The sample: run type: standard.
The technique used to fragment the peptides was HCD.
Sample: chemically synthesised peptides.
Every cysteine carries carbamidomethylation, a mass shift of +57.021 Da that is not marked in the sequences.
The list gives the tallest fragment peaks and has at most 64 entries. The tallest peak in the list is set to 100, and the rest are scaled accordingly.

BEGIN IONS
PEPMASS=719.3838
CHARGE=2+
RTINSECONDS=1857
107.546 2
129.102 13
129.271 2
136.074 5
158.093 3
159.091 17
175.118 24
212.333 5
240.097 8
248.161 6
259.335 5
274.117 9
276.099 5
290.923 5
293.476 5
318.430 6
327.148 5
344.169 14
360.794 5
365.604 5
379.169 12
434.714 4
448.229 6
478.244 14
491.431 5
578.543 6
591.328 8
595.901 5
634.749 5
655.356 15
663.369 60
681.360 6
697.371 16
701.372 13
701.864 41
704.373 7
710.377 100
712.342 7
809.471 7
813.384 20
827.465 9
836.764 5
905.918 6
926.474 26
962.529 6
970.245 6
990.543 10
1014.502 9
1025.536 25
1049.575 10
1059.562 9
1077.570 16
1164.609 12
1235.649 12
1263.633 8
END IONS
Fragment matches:
| m/z | ion |
|---|---|
| 175.118 | y1 |
| 448.229 | y3 |
| 712.342 | y5 |
| 813.384 | y6 |
| 926.474 | y7 |
| 1025.536 | y8 |
| 591.328 | y9++ |
| 655.356 | y10++ |
| 827.465 | b7 |
| 990.543 | b8 |
| 1077.570 | b9 |
| 1263.633 | b10 |
| 158.093 | y1-NH3 |
| 344.169 | y2-NH3 |
| 1164.609 | y9-NH3 |
| 240.097 | b2-NH3 |
| 809.471 | b7-H2O |
| 1059.562 | b9-H2O |
| 1049.575 | a9 |
| 1235.649 | a10 |
| 710.377 | parent-H2O++ |
| 274.117 | SW internal |
| 136.074 | imm. Y |
| 159.091 | imm. W |
Match: QQRVLTTYSWR
Confidence: firm
Modified residues: none
Theoretical neutral mass: 1436.7524 Da
Precursor error: +0.4 ppm
Explained intensity: 56%
Backbone bonds with an ion: 10 of 10
Neutral mass: 1436.753 Da